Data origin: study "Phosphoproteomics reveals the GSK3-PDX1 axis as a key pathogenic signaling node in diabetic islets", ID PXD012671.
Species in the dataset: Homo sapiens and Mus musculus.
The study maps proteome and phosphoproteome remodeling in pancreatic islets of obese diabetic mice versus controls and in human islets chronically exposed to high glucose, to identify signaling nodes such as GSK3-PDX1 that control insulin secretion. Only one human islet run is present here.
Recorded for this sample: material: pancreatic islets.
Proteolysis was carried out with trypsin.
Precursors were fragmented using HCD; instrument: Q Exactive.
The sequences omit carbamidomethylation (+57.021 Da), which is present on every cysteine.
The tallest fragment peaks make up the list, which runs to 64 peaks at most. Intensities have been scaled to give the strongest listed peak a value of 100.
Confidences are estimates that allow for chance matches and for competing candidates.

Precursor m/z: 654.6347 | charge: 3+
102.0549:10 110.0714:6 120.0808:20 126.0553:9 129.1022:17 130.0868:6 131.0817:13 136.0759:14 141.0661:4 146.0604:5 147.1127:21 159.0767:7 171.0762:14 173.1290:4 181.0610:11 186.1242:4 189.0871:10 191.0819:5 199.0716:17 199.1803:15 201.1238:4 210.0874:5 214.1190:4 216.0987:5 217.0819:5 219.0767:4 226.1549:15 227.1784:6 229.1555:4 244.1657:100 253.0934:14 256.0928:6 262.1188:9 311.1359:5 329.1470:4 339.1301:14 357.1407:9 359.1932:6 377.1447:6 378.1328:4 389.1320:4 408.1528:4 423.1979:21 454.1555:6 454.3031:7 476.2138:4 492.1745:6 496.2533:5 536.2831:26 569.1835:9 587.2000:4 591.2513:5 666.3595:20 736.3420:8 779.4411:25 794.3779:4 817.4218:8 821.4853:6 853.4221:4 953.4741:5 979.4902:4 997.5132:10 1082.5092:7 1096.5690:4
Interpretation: ESGTDDFNVW(+31.99)IGLHDPK
Confidence in the match: 90%
Modifications: dioxidation on W10 | Precursor mass error: +1.0 ppm | Backbone bonds with an ion: 10 of 16 | Precursor neutral mass: 1960.882 Da | Order not fixed by the main ion series: E1-S2, G3-T4, D5-N8, G12-L13
Marked peaks: 102.0549 a1, 110.0714 imm(H), 120.0808 imm(F), 129.1022 y1-H2O, 130.0868 y1-NH3, 131.0817 internal GT-CO, 141.0661 internal GT-H2O, 147.1127 y1, 159.0767 internal GT, 186.1242 internal NV-CO, 189.0871 a2, 199.0716 b2-H2O, 214.1190 internal NV, 217.0819 b2, 226.1549 y2-H2O, 244.1657 y2, 253.0934 internal HD, 256.0928 b3-H2O, 262.1188 internal FN, 357.1407 b4-H2O, 359.1932 y3, 377.1447 internal DFN, 378.1328 internal DDF, 389.1320 internal GTDD, 423.1979 internal GLHD, 476.2138 internal DFNV, 492.1745 internal DDFN, 496.2533 y4, 587.2000 b6-H2O, 666.3595 y6, 779.4411 y7, 794.3779 y13(2+), 979.4902 y8-H2O, 997.5132 y8, 1096.5690 y9